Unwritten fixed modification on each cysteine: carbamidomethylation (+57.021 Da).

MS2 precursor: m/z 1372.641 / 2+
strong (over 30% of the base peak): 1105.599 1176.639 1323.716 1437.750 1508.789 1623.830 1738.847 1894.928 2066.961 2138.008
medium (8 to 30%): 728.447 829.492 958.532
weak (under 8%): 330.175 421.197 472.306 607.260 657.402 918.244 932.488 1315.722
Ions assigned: y6 = 657.40 | y7 +A = 728.45 | y8 +T = 829.49 | y9 +E = 958.53 | y10 +F = 1105.60 | y11 +A = 1176.64 | y12 +F = 1323.72 | y13 +N = 1437.75 | y14 +A = 1508.79 | y15 +D = 1623.83 | y16 +D = 1738.85 | y18 +GV = 1894.93 | y20 +GD = 2066.96 | y21 +A = 2138.01 | b3 +FCL = 421.20 | b5 +AD = 607.26
Leading candidate: FCLADAGDGVDDANFAFETANAAILR
Certainty: secure
Modified residues: only the fixed ones
Chemical formula: C119H178N32O41S
Theoretical neutral mass: 2743.2548 Da
Explained intensity: 95%
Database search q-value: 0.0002

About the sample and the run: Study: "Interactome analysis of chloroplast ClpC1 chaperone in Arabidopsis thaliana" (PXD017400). Sample organism: Arabidopsis thaliana. Experimental condition: material: rosette leaf, StrepTactin affinity eluate. Peptides were produced with trypsin as the protease. MS/MS acquired on Q Exactive.